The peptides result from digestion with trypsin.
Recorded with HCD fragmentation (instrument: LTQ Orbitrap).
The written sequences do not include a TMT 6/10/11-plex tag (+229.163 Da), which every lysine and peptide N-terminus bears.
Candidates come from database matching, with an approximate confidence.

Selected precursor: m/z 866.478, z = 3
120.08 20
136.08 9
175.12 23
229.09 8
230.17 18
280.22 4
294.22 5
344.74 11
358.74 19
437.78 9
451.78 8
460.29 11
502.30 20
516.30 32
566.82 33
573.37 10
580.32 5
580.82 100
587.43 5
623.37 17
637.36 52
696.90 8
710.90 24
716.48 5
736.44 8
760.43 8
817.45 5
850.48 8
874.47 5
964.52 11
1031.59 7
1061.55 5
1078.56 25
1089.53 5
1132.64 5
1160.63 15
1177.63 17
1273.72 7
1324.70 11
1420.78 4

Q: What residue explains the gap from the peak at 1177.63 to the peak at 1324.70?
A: The difference is 147.07, which corresponds to phenylalanine (F), residue mass 147.07.

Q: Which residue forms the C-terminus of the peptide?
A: Arginine (R)

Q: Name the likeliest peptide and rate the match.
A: KEWEELFVNNNYLATIR (0.99)

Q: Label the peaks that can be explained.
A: 580.82 (b5²⁺); 637.36 (b6²⁺); 516.30 (b4²⁺); 1078.56 (y9); 710.90 (b7²⁺); 175.12 (y1); 120.08 (imm F); 358.74 (b2²⁺); 230.17 (whole tag); 1177.63 (y10); 1160.63 (b5); 964.52 (y8); 1324.70 (y11); 460.29 (y4); 573.37 (y5); 136.08 (imm Y); 850.48 (y7); 451.78 (b3²⁺); 760.43 (b8²⁺); 229.09 (int(NN)); 736.44 (y6); 1031.59 (b4); 1273.72 (b6); 874.47 (b10²⁺); 817.45 (b9²⁺); 1061.55 (y9-NH3); 580.32 (y10-H2O²⁺); 716.48 (b2); 294.22 (b1²⁺); 587.43 (b1); 1132.64 (a5); 1420.78 (b7)